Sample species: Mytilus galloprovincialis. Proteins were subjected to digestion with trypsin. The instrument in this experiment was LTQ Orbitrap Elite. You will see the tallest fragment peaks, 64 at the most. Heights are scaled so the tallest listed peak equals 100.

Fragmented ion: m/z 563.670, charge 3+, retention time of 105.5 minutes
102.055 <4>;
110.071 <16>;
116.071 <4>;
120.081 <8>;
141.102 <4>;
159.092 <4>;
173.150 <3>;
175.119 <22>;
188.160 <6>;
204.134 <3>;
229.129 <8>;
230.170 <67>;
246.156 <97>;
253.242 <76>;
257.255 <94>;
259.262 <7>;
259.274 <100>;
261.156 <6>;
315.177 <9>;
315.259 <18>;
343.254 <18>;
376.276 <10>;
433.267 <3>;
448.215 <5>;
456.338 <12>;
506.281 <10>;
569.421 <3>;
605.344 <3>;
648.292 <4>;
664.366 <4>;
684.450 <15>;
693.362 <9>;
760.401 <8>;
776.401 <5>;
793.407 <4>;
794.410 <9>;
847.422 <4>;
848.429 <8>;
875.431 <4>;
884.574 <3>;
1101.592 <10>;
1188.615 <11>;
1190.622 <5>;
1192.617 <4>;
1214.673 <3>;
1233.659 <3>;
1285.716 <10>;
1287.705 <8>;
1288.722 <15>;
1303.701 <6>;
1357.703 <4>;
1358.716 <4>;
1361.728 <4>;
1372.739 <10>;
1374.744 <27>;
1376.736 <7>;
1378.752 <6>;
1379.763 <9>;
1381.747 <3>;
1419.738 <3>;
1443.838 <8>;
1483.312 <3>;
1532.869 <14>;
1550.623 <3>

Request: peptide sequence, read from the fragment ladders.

The 3+ precursor at m/z 563.670 corresponds to a neutral mass of 1687.988 Da.

y ladder as read from the C-terminus, with water plus a proton (19.018) as the base:
y1 175.119: +156.101 = R
y2 246.156: +71.037 = A
y4 448.215: +202.059 = a gap that fits A + M, or D + S (order open)
y6 648.292: +200.077 = a gap that fits A + E (order open)
y 1233.659: +585.367 = an open gap
From the last y ion to the intact peptide (MH+): 455.34 = a mass that would fit L/I + L/I, after taking off the terminal +229.16

Beginning at a proton (1.007), read the b ions from the N-terminus:
b1 343.254: +342.247 = L/I with the terminal +229.16
b2 456.338: +113.084 = L/I
b3 569.421: +113.083 = L/I
b4 684.450: +115.029 = D
b 1443.838: +759.388 = an open gap
From the last b ion up to MH+ less water: 227.15 = a gap that fits A + R, or L/I + N, or Q + V (order open)

Given the precursor mass, the b ion at 684.450 and the y ion at 648.292 break bonds that are 357.26 apart: K(+229.16)

From these steps alone: [+229.1629]-LLLDK[+229.1629]<200.077><202.059>AR. Each L may be isoleucine.

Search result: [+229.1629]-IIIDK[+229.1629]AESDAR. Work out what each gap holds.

AE weighs 200.080, for the gap of 200.077.
SD weighs 202.059, for the gap of 202.059.
Whole peptide: calculated 1687.987 Da, measured 1687.988.

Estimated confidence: 99%
Annotated peaks: [(246.16, "y(2)"), (230.17, "cleaved tag"), (175.12, "y(1)"), (315.26, "a(1)"), (343.25, "b(1)"), (684.45, "b(4)"), (456.34, "b(2)"), (1443.84, "b(9)"), (229.13, "y(2)-NH3"), (448.22, "y(4)"), (648.29, "y(6)"), (102.06, "imm E"), (1233.66, "y(9)"), (569.42, "b(3)")]